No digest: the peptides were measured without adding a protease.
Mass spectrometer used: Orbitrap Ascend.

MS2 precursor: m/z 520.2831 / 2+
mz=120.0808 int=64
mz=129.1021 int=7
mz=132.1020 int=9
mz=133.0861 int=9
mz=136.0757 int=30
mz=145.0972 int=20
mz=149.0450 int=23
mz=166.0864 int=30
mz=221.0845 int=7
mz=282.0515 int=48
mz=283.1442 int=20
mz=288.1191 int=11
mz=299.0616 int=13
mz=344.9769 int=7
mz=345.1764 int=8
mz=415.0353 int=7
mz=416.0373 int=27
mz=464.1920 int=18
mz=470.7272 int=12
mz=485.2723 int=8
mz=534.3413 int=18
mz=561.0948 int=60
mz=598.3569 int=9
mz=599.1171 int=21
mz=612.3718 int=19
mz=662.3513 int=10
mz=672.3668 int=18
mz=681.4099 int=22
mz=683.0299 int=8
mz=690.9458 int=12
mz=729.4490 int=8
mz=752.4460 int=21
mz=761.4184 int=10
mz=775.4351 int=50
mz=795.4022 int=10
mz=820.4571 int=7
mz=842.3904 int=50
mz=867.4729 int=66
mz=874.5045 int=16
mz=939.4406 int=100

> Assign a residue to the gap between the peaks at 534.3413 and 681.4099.
The separation is 147.0686, consistent with phenylalanine (F) at residue mass 147.0684.

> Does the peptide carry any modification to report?
No.

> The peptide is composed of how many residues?
Length: 9 residues.

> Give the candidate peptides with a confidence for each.
TADAFIVRF, near certain

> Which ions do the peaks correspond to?
y1+ +F at 166.0864; y4+ +IVR at 534.3413; y5+ +F at 681.4099; y6+ +A at 752.4460; y7+ +D at 867.4729; b3+ +TAD at 288.1191; a2+ at 145.0972; imm. F at 120.0808

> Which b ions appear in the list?
b3.